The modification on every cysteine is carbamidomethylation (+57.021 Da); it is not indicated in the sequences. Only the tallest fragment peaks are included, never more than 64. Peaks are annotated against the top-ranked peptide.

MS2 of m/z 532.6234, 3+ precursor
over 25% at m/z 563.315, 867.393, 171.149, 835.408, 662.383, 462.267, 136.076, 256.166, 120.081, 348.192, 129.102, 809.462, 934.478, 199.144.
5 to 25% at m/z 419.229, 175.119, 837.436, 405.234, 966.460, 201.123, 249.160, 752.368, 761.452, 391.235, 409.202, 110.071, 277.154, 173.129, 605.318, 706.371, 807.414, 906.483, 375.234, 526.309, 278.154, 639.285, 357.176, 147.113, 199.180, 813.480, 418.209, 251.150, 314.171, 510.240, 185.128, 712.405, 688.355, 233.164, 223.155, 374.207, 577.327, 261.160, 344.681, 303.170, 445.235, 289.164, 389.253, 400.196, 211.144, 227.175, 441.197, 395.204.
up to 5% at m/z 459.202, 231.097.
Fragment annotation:
120.081	immonium F
175.119	y1
344.681	b6-H2O++
375.234	y3
409.202	b7-H2O++
418.209	b7++
462.267	y4
563.315	y5
577.327	a5
605.318	b5
662.383	y6
688.355	b6-H2O
706.371	b6
761.452	y7
807.414	a7
835.408	b7
906.483	a8
934.478	b8
Potential peptides: {"FRGPFTEVVTSSLR": "99%"}
Modified residues: none
Chemical formula: C72H114N20O21
Precursor mass error: +1.0 ppm
Matched intensity: 39%
Cleavages seen: 8 of 13
Protein match: MSP domain-containing protein (NEMVEDRAFT_v1g111113, A7SAN7)
Observed mass: 1594.848 Da

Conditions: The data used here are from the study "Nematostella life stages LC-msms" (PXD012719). The sample comes from Nematostella vectensis. For digestion, trypsin was used. Instrument: Q Exactive, HCD.